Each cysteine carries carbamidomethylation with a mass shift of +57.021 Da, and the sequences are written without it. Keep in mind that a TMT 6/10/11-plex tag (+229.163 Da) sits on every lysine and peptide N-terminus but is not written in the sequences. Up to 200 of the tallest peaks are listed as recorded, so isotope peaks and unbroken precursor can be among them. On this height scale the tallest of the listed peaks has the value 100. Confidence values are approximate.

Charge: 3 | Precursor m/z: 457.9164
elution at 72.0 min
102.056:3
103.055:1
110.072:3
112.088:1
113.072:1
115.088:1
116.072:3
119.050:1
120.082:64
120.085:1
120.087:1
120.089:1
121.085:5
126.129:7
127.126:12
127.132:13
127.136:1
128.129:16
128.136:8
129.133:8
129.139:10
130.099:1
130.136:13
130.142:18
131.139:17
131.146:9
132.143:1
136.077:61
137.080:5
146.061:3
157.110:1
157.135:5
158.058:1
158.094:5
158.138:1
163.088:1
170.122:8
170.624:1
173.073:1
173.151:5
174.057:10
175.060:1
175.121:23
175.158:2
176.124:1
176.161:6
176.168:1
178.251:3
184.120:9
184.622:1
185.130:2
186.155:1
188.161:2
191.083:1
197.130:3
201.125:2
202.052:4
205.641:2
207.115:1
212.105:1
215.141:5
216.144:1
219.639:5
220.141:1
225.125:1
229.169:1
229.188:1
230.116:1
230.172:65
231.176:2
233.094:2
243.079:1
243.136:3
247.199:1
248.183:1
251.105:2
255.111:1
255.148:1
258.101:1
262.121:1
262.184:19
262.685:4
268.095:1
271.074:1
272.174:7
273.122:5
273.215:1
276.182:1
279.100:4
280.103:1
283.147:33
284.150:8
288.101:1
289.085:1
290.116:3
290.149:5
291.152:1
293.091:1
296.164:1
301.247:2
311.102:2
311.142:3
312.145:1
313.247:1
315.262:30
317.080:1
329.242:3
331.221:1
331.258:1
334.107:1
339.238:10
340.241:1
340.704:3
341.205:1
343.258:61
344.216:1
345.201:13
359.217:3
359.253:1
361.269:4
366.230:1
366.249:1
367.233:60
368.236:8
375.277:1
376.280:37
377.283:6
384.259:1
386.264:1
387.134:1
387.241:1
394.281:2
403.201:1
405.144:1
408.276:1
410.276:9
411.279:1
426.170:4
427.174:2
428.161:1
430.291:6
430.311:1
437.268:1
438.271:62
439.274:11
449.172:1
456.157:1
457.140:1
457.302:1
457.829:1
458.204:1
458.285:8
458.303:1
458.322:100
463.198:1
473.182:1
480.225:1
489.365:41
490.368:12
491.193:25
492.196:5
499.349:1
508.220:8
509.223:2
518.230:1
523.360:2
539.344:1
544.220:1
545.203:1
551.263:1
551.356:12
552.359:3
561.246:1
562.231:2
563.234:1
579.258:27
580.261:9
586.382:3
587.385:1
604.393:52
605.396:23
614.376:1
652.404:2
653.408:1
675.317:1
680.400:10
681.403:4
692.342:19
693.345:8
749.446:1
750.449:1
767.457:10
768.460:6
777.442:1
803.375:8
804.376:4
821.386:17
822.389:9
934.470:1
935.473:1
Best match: HAIELAW[Dioxidation]DR
Chance of being right: 90%
Chemical formula: C58[13C]4H95N16[15N]O18; Theoretical neutral mass: 1370.7146 Da; Share of listed intensity explained: 44%; Bond coverage: 8 of 8; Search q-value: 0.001; Protein match: Stage 0 sporulation protein A homolog (Dhaf_3481, B8FQ38); Position in protein: 224-232; Organism: Desulfitobacterium hafniense
Peak assignments: imm. E at 102.056 | imm. H at 110.072 | imm. R-NH3 at 112.088 | reporter at 126.129 | reporter at 127.126 | reporter at 127.132 | reporter at 127.136 | reporter at 128.129 | reporter at 128.136 | reporter at 129.133 | reporter at 129.139 | reporter at 130.136 | reporter at 130.142 | reporter at 131.139 | reporter at 131.146 | reporter isotope at 132.143 | y1-H2O at 157.110 | y1-NH3 at 158.094 | y1 at 175.121 | y1 isotope at 176.124 | b1++ at 184.120 | b1++ isotope at 184.622 | b2++ at 219.639 | b2++ isotope at 220.141 | tag ion at 230.172 | tag ion isotope at 231.176 | y2-NH3 at 273.122 | b3++ at 276.182 | y2 at 290.149 | y2 isotope at 291.152 | a1 at 339.238 | a1 isotope at 340.241 | b4++ at 340.704 | b4++ isotope at 341.205 | b1 at 367.233 | b1 isotope at 368.236 | internal LAW[Dioxidation] at 403.201 | internal AW[Dioxidation]D at 405.144 | a2 at 410.276 | a2 isotope at 411.279 | b2 at 438.271 | b2 isotope at 439.274 | y3-NH3 at 491.193 | y3-NH3 isotope at 492.196 | y3 at 508.220 | y3 isotope at 509.223 | internal LAW[Dioxidation]D at 518.230 | a3 at 523.360 | b3 at 551.356 | b3 isotope at 552.359 | y4-H2O at 561.246 | y4-NH3 at 562.231 | y4-NH3 isotope at 563.234 | y4 at 579.258 | y4 isotope at 580.261 | a4 at 652.404 | a4 isotope at 653.408 | y5-NH3 at 675.317 | b4 at 680.400 | b4 isotope at 681.403 | y5 at 692.342 | y5 isotope at 693.345 | y6-H2O at 803.375 | y6-H2O isotope at 804.376 | y6 at 821.386 | y6 isotope at 822.389 | y7 at 934.470 | y7 isotope at 935.473

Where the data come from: The sample under study is from Desulfitobacterium hafniense DCB-2. Recorded for this sample: strain: DCB-2; material: cells; extract: OFF-Gel peptide fraction; fraction: 05. Digestion of the proteins employed trypsin. These are HCD spectra acquired on Orbitrap Fusion Lumos.